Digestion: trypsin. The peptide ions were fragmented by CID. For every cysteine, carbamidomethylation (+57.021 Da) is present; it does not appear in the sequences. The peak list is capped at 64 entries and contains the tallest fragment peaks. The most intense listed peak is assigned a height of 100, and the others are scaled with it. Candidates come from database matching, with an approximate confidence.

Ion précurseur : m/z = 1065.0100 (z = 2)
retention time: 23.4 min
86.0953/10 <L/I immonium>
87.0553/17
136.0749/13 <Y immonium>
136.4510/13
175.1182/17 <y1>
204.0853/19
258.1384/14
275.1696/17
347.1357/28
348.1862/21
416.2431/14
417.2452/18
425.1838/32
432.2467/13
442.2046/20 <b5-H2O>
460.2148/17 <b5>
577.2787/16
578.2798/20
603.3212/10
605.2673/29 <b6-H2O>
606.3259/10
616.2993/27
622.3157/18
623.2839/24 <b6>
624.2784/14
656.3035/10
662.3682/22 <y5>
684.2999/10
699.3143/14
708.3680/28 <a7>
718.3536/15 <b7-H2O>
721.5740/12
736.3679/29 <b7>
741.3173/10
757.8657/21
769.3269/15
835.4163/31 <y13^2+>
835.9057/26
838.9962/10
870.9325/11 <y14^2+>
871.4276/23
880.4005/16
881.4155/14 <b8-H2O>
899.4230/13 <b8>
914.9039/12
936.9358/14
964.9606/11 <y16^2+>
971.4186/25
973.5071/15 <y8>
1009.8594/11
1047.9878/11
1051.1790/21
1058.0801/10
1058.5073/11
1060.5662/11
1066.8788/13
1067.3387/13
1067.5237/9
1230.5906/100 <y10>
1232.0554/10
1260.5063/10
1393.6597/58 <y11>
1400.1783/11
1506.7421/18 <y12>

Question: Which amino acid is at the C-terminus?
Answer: The residue is arginine (R).

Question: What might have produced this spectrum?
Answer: SIGMAYIYPCPVDVMKER
Conf.: 0.99

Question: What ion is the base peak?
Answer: The m/z 1230.5906 peak is y10, meaning the last 10 residues (PCPVDVMKER), charge 1+.

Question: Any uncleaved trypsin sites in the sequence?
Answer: Yes: after K16 (1 in all).